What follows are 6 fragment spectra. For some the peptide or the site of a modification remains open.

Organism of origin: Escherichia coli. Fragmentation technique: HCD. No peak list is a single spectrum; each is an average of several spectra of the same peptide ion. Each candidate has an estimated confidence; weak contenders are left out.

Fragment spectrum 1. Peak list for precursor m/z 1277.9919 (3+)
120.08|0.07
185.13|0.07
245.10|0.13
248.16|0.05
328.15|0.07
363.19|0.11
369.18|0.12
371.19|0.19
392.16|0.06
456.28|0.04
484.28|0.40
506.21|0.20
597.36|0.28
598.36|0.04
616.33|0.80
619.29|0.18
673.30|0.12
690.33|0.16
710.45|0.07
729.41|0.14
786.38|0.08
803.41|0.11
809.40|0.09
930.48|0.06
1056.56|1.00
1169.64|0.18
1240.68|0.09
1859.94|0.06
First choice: AIIDAILNGSLDNAETFTLPM(ox)FN(deam)LAIPTELPGVDTK - leaning; else AIIDAILN(deam)GSLDNAETFTLPM(ox)FNLAIPTELPGVDTK - doubtful
Peak annotations under the best match:
248.16 y2
363.19 y3
616.33 y6
729.41 y7
1056.56 y10
1169.64 y11
1240.68 y12
930.48 y17^2
185.13 b2
484.28 b5
597.36 b6
710.45 b7
1859.94 b18
456.28 a5
245.10 internal-PM(ox)
328.15 internal-PTE
369.18 internal-PGVD
392.16 internal-PM(ox)F
120.08 imm. F
598.36 b6 isotope

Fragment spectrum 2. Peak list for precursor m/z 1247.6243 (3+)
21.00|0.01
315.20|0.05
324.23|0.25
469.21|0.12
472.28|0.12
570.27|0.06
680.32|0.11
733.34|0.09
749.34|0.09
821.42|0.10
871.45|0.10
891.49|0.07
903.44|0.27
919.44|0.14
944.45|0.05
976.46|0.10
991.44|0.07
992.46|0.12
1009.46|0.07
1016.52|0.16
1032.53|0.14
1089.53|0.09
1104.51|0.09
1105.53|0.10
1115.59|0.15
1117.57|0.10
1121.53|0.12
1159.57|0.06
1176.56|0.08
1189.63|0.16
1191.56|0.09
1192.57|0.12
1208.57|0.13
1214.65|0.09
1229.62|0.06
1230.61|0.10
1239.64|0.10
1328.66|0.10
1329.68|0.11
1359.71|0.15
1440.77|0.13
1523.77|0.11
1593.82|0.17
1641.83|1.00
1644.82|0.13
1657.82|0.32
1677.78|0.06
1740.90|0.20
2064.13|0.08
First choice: ALM(ox)M(ox)STNNILSPAN(deam)GEPIIVPSQDVVLGLYYMTR - leaning; else ALM(ox)M(ox)STNN(deam)ILSPANGEPIIVPSQDVVLGLYYMTR - doubtful
Peak annotations under the best match:
570.27 y4
733.34 y5
903.44 y7
1016.52 y8
1115.59 y9
1214.65 y10
1329.68 y11
1641.83 y14
821.42 y14^2
1740.90 y15
2064.13 y18
1121.53 b10
1208.57 b11
944.45 b9-64
991.44 b9-17
1104.51 b10-17
1191.56 b11-17
324.23 internal-PII
1105.53 b10-17 isotope
1192.57 b11-17 isotope

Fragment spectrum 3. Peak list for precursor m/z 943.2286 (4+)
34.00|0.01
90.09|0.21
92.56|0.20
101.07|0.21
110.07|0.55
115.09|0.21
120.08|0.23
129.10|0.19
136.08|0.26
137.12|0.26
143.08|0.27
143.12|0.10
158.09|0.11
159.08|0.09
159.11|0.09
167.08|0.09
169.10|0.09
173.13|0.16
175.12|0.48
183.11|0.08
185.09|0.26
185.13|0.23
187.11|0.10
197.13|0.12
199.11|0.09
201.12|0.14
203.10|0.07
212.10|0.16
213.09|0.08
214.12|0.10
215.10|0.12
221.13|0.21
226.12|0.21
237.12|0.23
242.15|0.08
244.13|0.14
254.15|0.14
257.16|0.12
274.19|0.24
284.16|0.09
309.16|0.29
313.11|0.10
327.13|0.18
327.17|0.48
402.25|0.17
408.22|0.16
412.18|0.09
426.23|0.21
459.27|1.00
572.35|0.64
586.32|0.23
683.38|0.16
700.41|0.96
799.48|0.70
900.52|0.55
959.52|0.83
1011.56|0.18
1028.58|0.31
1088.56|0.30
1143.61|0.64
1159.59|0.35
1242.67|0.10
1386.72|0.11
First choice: AATTVNGGTVHFKGEVVNAACAVDAGSVDQTVQLGQVR - fairly confident
Order not shown by the fragments: T4-A25, G26-S27
Peak annotations:
175.12 y1
274.19 y2
402.25 y3
459.27 y4
572.35 y5
700.41 y6
799.48 y7
900.52 y8
1028.58 y9
1143.61 y10
1242.67 y11
1386.72 y13
143.08 b2
244.13 b3
158.09 y1-17
257.16 y2-17
683.38 y6-17
1011.56 y9-17
226.12 b3-18
327.17 b4-18
426.23 b5-18
115.09 a2
159.08 internal-GT
159.11 internal-SV-28
169.10 internal-SV-18
173.13 internal-TV-28
183.11 internal-TV-18
185.09 internal-TT-18
187.11 internal-SV
201.12 internal-TV
203.10 internal-TT
214.12 internal-VN
215.10 internal-VD
242.15 internal-QL
101.07 imm. Q
110.07 imm. H
120.08 imm. F

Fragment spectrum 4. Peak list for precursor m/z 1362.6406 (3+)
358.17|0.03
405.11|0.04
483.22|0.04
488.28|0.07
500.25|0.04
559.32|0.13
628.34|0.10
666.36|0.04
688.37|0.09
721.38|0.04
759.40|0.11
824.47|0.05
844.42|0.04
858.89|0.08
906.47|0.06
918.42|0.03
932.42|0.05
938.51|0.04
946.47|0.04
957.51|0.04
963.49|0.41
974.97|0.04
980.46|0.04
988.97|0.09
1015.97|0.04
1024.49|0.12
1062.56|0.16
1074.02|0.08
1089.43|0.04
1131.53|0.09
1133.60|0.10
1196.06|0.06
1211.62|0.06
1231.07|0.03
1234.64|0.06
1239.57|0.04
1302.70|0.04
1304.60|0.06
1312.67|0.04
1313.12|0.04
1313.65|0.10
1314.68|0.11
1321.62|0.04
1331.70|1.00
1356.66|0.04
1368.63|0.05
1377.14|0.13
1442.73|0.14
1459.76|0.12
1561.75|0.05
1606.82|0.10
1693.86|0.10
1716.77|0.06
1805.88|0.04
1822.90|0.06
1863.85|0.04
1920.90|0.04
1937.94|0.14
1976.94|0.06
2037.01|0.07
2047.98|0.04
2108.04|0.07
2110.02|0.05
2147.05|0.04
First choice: AADN(deam)KKPVN(deam)SWTC(cam)EDFLAVDESFQPTAVGFAEALNNK - confident
Order not shown by the fragments: A1-L17, L34-K37
Peak annotations:
488.28 y4
559.32 y5
688.37 y6
759.40 y7
906.47 y8
963.49 y9
1062.56 y10
1133.60 y11
1234.64 y12
1331.70 y13
666.36 y13^2
1459.76 y14
1606.82 y15
1693.86 y16
1822.90 y17
1937.94 y18
2037.01 y19
2108.04 y20
358.17 y3-17
946.47 y9-17
1442.73 y14-17
721.38 y14-18^2
1805.88 y17-17
1920.90 y18-17
483.22 b5-18
405.11 internal-C(cam)ED

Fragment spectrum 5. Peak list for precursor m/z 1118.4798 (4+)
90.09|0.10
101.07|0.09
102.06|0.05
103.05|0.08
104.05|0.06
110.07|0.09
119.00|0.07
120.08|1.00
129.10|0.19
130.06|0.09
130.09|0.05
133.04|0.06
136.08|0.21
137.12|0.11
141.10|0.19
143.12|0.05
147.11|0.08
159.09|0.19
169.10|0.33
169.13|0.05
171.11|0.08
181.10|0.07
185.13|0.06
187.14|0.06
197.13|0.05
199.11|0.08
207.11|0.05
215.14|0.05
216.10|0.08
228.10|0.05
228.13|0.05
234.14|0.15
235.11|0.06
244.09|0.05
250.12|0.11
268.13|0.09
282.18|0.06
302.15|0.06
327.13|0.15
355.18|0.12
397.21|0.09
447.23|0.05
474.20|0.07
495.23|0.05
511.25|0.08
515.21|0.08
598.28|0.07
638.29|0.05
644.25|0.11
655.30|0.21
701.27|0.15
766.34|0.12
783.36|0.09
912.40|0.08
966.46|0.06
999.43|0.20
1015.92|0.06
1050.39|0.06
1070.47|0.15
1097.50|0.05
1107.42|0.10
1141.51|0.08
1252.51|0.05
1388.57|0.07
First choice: AKDGEHQTVMMGWTGDNGDPDNFFATLFSC(cam)AASEQGSNYSK - fairly confident
Order not shown by the fragments: A1-H6, T8-V9, M11-D19, P20-F23, F24-F28, S29-C30
Peak annotations:
147.11 y1
234.14 y2
397.21 y3
199.11 y3^2
511.25 y4
598.28 y5
655.30 y6
783.36 y7
912.40 y8
999.43 y9
1070.47 y10
1141.51 y11
1388.57 y13
638.29 b6
766.34 b7
966.46 b9
1097.50 b10
1015.92 b19^2
1252.51 b23^2
129.10 y1-18
130.09 y1-17
187.14 internal-TL-28
197.13 internal-TL-18
207.11 internal-FS-28
215.14 internal-TL
235.11 internal-FS
327.13 internal-PDN
474.20 internal-PDNF
101.07 imm. Q
102.06 imm. E
104.05 imm. M
110.07 imm. H
120.08 imm. F
133.04 imm. C(cam)
136.08 imm. Y
159.09 imm. W

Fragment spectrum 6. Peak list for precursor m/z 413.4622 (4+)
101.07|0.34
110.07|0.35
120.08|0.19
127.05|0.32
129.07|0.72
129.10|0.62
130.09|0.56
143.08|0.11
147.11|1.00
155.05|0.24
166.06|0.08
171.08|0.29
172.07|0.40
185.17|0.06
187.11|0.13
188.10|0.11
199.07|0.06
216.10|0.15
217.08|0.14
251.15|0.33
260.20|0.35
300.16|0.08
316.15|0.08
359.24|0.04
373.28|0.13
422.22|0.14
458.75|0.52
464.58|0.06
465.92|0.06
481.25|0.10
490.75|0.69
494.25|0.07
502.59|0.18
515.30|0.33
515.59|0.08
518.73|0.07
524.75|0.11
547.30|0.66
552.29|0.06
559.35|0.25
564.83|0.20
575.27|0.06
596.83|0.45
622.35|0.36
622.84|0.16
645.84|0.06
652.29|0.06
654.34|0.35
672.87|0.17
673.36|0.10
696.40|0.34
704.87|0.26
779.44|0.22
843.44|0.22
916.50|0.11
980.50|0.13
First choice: AGNTN(deam)VIHM(ox)HGELLK - fairly confident; else AGN(deam)TNVIHM(ox)HGELLK - doubtful
Order not shown by the fragments: A1-G2, G11-E12
Peak annotations under the best match:
147.11 y1
260.20 y2
373.28 y3
559.35 y5
696.40 y6
843.44 y7
422.22 y7^2
980.50 y8
490.75 y8^2
547.30 y9^2
596.83 y10^2
654.34 y11^2
704.87 y12^2
129.07 b2
129.10 y1-18
130.09 y1-17
779.44 y7-64
916.50 y8-64
458.75 y8-64^2
515.30 y9-64^2
564.83 y10-64^2
622.35 y11-64^2
645.84 y11-17^2
672.87 y12-64^2
101.07 a2
172.07 internal-GN
188.10 internal-NT-28
199.07 internal-TN(deam)-18
216.10 internal-NT
217.08 internal-TN(deam)
251.15 internal-IH
300.16 internal-GEL
316.15 internal-TN(deam)V
110.07 imm. H
622.84 y11-64^2 isotope
673.36 y12-64^2 isotope